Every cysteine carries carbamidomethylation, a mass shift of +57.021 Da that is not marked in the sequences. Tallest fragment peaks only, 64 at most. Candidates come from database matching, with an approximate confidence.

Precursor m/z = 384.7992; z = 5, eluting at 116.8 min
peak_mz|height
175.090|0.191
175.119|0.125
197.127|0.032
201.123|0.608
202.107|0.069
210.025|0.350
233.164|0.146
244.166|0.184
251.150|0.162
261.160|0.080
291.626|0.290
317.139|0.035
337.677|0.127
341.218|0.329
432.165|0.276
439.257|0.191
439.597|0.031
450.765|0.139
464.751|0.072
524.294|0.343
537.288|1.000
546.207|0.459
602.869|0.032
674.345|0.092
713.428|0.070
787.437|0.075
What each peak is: y1 at 175.119, y4 at 537.288, y5 at 674.345, y5++ at 337.677, y6 at 787.437, y7++ at 450.765, y8++ at 524.294, b2 at 317.139, b3 at 432.165, b4 at 546.207, int. IF-CO at 233.164, int. LH at 251.150, int. IF at 261.160
Sequences that fit:
* RCDNVDIFILHPHQR (confidence 0.99)
Molecular formula: C83H130N28O23S; Error: +0.6 ppm; Explained intensity: 56%; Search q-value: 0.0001; Protein match: Threonine synthase (thrC, Q88MU7); Protein positions: 154-168; Species: Pseudomonas putida; Neutral mass: 1918.960 Da; Residues whose order the peaks leave open: R1-C2, V5-I7, P12-Q14

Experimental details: Organism: Pseudomonas putida KT2440. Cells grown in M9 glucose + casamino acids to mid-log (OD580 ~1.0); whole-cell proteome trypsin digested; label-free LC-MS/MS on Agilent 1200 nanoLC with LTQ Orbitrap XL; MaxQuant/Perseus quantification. Sample conditions: strain: PaW85 (KT2440 isogenic); material: whole cells; genotype: truA deletion; medium: M9 glucose + casamino acids; time: mid-log phase. Proteins were cut into peptides with trypsin. The peptides were measured on LTQ Orbitrap XL.